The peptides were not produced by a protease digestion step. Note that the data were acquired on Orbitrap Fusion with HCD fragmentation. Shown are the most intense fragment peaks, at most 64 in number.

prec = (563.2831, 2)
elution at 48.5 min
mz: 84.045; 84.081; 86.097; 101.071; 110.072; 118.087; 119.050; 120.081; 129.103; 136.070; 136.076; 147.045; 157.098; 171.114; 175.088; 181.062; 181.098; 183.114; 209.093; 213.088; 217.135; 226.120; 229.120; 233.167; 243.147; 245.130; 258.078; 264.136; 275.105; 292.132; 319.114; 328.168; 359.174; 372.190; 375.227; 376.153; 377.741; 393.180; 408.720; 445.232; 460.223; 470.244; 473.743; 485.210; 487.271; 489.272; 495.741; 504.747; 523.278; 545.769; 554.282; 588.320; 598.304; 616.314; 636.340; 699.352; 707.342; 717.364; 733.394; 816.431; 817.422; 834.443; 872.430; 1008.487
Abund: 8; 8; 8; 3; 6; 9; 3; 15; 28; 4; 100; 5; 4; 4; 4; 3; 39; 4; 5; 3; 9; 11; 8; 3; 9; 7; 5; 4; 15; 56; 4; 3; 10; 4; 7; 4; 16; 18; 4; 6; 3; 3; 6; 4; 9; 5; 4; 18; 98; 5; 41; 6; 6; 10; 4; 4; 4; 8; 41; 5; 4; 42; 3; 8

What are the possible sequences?
YQTPFNKEV
Est. probability: 99%

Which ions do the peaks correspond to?
immonium E-H2O = 84.045 | immonium K-NH3 = 84.081 | immonium Q = 101.071 | y1 = 118.087 | immonium F = 120.081 | immonium Y = 136.076 | int(PF-CO) = 217.135 | y2-H2O = 229.120 | int(NK) = 243.147 | int(PF) = 245.130 | a2 = 264.136 | b2-NH3 = 275.105 | b2 = 292.132 | int(PFN) = 359.174 | int(NKE) = 372.190 | y3 = 375.227 | b3-NH3 = 376.153 | b3 = 393.180 | y7-H2O++ = 408.720 | int(TPFN) = 460.223 | int(PFNK) = 487.271 | y4 = 489.272 | b8-H2O++ = 495.741 | b8++ = 504.747 | parent-H2O++ = 554.282 | int(PFNKE) = 616.314 | y5 = 636.340 | y6 = 733.394 | y7-H2O = 816.431 | y7-NH3 = 817.422 | y7 = 834.443 | b8 = 1008.487

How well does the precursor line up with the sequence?
Theory gives m/z 563.2824; the error is then +1.3 ppm.